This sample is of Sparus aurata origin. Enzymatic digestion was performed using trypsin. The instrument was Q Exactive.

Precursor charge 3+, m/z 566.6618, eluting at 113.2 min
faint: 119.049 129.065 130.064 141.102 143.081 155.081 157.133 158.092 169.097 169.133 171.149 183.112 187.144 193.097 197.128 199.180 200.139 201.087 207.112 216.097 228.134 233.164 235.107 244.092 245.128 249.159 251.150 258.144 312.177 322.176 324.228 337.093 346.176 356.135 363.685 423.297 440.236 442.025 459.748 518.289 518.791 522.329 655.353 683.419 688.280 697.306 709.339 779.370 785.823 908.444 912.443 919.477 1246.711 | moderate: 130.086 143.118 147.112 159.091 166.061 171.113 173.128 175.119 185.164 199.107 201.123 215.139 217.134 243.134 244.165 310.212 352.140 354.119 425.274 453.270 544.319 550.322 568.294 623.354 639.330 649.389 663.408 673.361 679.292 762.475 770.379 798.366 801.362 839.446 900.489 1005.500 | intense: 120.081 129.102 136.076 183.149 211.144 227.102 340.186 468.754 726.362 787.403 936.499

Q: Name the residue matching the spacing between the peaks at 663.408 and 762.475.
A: They sit 99.067 apart, and that matches valine (V) (residue mass 99.068).

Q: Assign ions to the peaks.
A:
- 175.119: y1 +R
- 312.177: y2 +H
- 440.236: y3 +Q
- 568.294: y4 +Q
- 639.330: y5 +A
- 726.362: y6 +S
- 363.685: y6^2
- 839.446: y7 +L
- 936.499: y8 +P
- 468.754: y8^2
- 518.289: y9^2 +V
- 623.354: y11^2 +PL
- 211.144: b2 +LP
- 340.186: b3 +E
- 453.270: b4 +I
- 550.322: b5 +P
- 663.408: b6 +L
- 762.475: b7 +V
- 158.092: y1-NH3
- 709.339: y6-NH3
- 919.477: y8-NH3
- 459.748: y8-H2O^2
- 322.176: b3-H2O
- 183.149: a2
- 425.274: a4
- 522.329: a5
- 310.212: int(PLV)
- 324.228: int(IPL)
- 423.297: int(IPLV)
- 649.389: int(PEIPLV)
- 518.791: y9^2 13C

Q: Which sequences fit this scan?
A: LPEIPLVPLSAQQHR (99%)

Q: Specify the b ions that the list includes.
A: b2, b3, b4, b5, b6 and b7.

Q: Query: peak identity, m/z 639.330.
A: What appears at m/z 639.330 is y5, namely the last 5 residues (AQQHR), charge 1+.

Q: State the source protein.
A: Sperm associated antigen 1 (SPAG1, A0A671VBE9), residues 674 to 688.

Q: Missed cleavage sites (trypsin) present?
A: No missed cleavages.